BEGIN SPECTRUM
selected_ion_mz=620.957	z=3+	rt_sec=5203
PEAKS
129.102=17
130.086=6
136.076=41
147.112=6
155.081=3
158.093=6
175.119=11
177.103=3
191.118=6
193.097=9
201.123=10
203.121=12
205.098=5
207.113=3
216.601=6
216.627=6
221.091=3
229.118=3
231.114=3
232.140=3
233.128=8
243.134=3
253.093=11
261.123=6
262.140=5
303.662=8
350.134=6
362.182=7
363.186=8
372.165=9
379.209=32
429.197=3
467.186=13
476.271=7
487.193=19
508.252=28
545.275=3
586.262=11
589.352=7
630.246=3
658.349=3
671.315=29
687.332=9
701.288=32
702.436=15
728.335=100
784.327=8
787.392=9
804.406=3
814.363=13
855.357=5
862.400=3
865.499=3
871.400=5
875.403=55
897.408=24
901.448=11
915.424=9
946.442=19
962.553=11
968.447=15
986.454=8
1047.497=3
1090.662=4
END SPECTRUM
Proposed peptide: AYHDVDLTAFGYEFGR (confidence 0.99)
Formula: C86H117N21O26
Monoisotopic mass: 1859.8479 Da
Intensity explained: 70%
Bond coverage: 13 of 15
Taxon: Streptococcus mutans
Assigned peaks: Y immonium at 136.076, y1-NH3 at 158.093, y1 at 175.119, internal-FG-CO at 177.103, internal-GY-CO at 193.097, internal-DL-CO at 201.123, internal-FG at 205.098, a2 at 207.113, internal-GY at 221.091, internal-DL at 229.118, y2 at 232.140, internal-HD at 253.093, internal-GYE at 350.134, y3-NH3 at 362.182, b3 at 372.165, y3 at 379.209, y7-H2O²⁺ at 429.197, internal-HDVD at 467.186, b4 at 487.193, y4 at 508.252, b5 at 586.262, y5 at 671.315, b6 at 701.288, y6 at 728.335, y7 at 875.403, b8-H2O at 897.408, b8 at 915.424, y8 at 946.442, b9-H2O at 968.447, b9 at 986.454, y9 at 1047.497

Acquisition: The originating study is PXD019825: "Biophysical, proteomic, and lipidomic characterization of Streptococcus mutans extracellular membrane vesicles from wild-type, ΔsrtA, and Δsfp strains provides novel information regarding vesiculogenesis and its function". The sample comes from Streptococcus mutans serotype C. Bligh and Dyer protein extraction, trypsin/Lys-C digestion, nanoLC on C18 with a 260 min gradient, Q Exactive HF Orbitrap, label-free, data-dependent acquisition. The sample: material: cytoplasmic membrane; medium: Terleckyj defined medium; genotype: wild type. Proteolysis: trypsin. Acquisition instrument: Q Exactive HF.